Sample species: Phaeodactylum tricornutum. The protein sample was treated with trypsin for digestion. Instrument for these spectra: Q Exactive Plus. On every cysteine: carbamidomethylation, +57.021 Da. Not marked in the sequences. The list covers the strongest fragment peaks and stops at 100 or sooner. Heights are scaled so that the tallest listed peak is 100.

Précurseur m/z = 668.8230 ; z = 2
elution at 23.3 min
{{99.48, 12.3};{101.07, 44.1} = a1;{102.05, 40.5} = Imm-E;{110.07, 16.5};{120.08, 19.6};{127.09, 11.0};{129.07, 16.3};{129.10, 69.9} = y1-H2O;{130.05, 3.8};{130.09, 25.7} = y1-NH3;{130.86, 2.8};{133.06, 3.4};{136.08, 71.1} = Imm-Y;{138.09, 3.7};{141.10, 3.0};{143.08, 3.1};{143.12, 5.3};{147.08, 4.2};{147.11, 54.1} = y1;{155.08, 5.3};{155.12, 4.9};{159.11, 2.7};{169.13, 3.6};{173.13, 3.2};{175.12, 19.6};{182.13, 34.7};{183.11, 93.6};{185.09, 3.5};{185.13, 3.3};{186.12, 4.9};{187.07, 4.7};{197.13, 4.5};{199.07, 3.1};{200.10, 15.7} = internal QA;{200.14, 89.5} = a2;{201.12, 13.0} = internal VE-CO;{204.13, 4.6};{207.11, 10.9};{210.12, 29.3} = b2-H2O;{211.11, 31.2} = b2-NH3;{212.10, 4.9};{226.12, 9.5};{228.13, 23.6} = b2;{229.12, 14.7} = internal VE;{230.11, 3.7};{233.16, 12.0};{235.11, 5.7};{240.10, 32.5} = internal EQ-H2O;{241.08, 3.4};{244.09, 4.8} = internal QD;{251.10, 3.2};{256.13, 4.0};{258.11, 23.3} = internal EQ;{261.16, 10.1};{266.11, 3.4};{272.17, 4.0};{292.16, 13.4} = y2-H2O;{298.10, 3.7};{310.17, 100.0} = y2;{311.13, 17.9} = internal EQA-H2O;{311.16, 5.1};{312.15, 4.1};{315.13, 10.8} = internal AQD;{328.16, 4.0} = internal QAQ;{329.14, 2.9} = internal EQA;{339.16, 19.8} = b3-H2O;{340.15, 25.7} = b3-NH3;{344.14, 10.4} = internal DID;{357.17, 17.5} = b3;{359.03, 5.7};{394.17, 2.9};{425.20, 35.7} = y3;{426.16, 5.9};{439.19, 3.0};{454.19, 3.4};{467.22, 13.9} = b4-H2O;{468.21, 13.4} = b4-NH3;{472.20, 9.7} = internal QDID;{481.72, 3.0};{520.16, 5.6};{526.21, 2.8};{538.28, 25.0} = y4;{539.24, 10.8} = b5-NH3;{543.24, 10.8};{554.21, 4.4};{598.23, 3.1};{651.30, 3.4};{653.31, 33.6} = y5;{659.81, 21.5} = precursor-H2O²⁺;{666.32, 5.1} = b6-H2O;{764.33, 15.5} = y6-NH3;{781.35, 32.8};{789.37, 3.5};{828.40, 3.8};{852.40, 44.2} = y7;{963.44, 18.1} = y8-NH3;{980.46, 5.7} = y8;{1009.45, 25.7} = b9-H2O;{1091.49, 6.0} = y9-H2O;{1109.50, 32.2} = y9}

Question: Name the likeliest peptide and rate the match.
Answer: QVEQAQDIDYK
Estimated confidence: 0.99
Other possibilities: n/a

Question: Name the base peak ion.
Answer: m/z 310.17 is y2: the last 2 residues (YK), charge 1+.

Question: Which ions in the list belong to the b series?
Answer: b2 and b3.

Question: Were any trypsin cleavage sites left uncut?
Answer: No missed cleavages.

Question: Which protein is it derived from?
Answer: Tr-type G domain-containing protein (PTTT1_LOCUS51965, A0A8J9X7A6), residues 5 to 15.